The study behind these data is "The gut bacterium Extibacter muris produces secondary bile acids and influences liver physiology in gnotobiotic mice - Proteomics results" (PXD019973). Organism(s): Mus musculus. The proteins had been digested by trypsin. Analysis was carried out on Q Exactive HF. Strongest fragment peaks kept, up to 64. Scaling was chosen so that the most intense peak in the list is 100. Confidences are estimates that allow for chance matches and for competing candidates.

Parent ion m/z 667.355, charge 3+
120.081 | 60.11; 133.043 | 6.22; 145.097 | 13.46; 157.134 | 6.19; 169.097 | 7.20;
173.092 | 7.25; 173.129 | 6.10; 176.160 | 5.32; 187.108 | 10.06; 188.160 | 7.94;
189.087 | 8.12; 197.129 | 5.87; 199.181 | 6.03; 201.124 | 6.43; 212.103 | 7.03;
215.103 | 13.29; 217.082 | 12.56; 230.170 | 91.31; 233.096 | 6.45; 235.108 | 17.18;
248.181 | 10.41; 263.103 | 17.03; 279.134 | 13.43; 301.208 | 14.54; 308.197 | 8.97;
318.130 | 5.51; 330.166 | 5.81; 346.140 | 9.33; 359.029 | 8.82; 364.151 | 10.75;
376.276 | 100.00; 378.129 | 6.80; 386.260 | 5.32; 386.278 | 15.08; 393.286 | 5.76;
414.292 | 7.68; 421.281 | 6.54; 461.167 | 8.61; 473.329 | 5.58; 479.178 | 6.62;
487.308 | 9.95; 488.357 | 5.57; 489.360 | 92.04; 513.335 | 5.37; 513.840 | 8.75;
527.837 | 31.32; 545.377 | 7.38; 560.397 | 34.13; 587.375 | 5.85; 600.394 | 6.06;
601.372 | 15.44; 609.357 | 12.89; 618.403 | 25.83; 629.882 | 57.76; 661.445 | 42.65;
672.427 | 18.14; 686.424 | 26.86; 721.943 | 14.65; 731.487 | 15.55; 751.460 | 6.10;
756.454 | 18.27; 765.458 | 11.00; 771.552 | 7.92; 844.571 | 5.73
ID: VDFDTMSTTDLLTALK(tmt)
P(correct): 85%
Other possibilities: other, 15%
Modifications: a TMT 6/10/11-plex tag on K16 | Explained intensity: 46% | Backbone bonds with an ion: 5 of 15 | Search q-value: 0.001 | Species: Mus musculus | Order not shown by the fragments: V1-D2, F3-L12
Matched peaks: 376.276 y1 | 489.360 y2 | 560.397 y3 | 661.445 y4 | 215.103 b2 | 187.108 a2 | 318.130 int. TTD | 330.166 int. TDL | 346.140 int. FDT-H2O | 364.151 int. FDT | 378.129 int. DFD | 479.178 int. DFDT | 120.081 imm F | 230.170 intact tag